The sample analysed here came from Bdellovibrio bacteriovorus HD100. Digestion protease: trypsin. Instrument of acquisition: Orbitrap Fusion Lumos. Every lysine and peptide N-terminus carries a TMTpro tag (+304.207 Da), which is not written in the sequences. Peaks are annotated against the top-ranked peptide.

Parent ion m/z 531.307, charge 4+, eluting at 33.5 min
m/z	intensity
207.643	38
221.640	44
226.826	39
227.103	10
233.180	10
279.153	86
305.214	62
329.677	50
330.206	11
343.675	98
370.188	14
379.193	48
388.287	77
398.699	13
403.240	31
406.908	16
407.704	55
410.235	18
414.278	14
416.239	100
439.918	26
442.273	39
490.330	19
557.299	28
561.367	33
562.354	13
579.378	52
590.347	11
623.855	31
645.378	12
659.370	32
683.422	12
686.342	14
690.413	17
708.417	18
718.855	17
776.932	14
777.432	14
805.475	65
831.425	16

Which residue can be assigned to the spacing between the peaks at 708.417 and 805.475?
Spacing 97.058 -> proline (P), residue mass 97.053.

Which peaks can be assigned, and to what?
579.378 y2, 708.417 y3, 805.475 y4, 403.240 y4²⁺, 683.422 y7²⁺, 442.273 b1, 221.640 b1²⁺, 557.299 b2, 279.153 b2²⁺, 686.342 b3, 343.675 b3²⁺, 379.193 b4²⁺, 407.704 b5²⁺, 623.855 b6²⁺, 416.239 b6³⁺, 659.370 b7²⁺, 439.918 b7³⁺, 561.367 y2-H2O, 562.354 y2-NH3, 690.413 y3-H2O, 370.188 b4-H2O²⁺, 398.699 b5-H2O²⁺, 414.278 a1, 227.103 int(PE), 490.330 int(GK), 305.214 intact tag

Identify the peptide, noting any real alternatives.
HDEAGKAPEKQ
How sure: 99%
Next best: none found

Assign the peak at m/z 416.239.
The ion b6³⁺ accounts for m/z 416.239: the first 6 residues (HDEAGK), charge 3+.

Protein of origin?
General secretion pathway protein GspD (B9G79_01960, A0A1Z3N4L1), residues 212 to 222.

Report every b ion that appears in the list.
b1, b2, b3, b4, b5, b6 and b7.

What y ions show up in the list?
y2, y3, y4 and y7.